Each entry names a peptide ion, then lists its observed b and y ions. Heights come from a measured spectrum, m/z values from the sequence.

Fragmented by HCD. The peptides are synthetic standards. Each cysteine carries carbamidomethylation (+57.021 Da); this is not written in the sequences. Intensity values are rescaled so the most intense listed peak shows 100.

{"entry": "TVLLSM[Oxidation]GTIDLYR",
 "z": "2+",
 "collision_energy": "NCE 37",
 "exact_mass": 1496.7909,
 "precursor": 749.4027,
 "ms2": [[175.119,24,"y1"],[201.123,100,"b2"],[314.207,33,"b3"],[338.182,6,"y2"],[427.292,3,"b4"],[451.266,32,"y3"],[492.745,3,"y8^2"],[566.293,14,"y4"],[679.377,12,"y5"],[780.425,3,"y6"],[837.446,44,"y7"],[984.482,12,"y8"],[1071.514,10,"y9"],[1184.598,4,"y10"]]}

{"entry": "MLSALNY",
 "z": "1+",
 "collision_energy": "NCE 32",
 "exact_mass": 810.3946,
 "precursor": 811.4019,
 "ms2": [[182.081,33,"y1"],[245.132,100,"b2"],[296.124,70,"y2"],[332.164,72,"b3"],[403.201,88,"b4"],[409.208,18,"y3"],[516.285,30,"b5"],[567.277,8,"y5"]]}

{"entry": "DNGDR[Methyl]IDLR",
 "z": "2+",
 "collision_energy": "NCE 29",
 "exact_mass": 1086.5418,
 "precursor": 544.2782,
 "ms2": [[175.119,5,"y1"],[230.077,1,"b2"],[288.203,100,"y2"],[343.719,8,"y5^2"],[403.230,1,"y3"],[486.765,28,"y8^2"],[685.326,11,"b6"],[800.353,77,"b7"],[913.437,2,"b8"]]}

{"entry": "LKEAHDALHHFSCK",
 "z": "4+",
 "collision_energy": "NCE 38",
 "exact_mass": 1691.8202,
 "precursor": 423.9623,
 "ms2": [[147.113,53,"y1"],[242.186,7,"b2"],[271.126,5,"y4^2"],[290.166,3,"b5^2"],[307.143,79,"y2"],[310.153,4,"y7^3"],[339.655,85,"y5^2"],[347.680,7,"b6^2"],[371.229,5,"b3"],[383.198,3,"b7^2"],[394.175,98,"y3"],[408.185,25,"y6^2"],[417.861,14,"y10^3"],[439.740,2,"b8^2"],[441.540,4,"y11^3"],[464.727,7,"y7^2"],[500.245,10,"y8^2"],[527.253,5,"y13^3"],[541.244,100,"y4"],[557.759,15,"y9^2"],[579.325,2,"b5"],[626.288,18,"y10^2"],[661.807,5,"y11^2"],[678.303,63,"y5"],[694.352,7,"b6"],[726.328,5,"y12^2"],[765.389,20,"b7"],[790.375,5,"y13^2"],[815.362,21,"y6"],[878.473,6,"b8"],[928.446,5,"y7"],[999.483,8,"y8"],[1114.510,10,"y9"]]}

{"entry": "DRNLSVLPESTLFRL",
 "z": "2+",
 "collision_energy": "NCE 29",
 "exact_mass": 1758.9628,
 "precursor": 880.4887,
 "ms2": [[132.102,1,"y1"],[272.135,6,"b2"],[288.203,2,"y2"],[386.178,3,"b3"],[435.271,1,"y3"],[499.262,2,"b4"],[685.363,5,"b6"],[736.435,12,"y6"],[798.447,15,"b7"],[814.941,24,"b14^2"],[822.975,100,"y14^2"],[865.478,4,"y7"],[962.531,18,"y8"],[1024.542,8,"b9"],[1212.622,2,"b11"],[1261.715,4,"y11"],[1374.799,2,"y12"]]}

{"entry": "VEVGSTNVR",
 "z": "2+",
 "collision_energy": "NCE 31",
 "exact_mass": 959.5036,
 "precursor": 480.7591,
 "ms2": [[175.119,4,"y1"],[229.118,56,"b2"],[274.187,1,"y2"],[328.187,2,"b3"],[388.230,3,"y3"],[489.278,7,"y4"],[576.310,11,"y5"],[633.331,78,"y6"],[732.400,100,"y7"],[861.442,17,"y8"]]}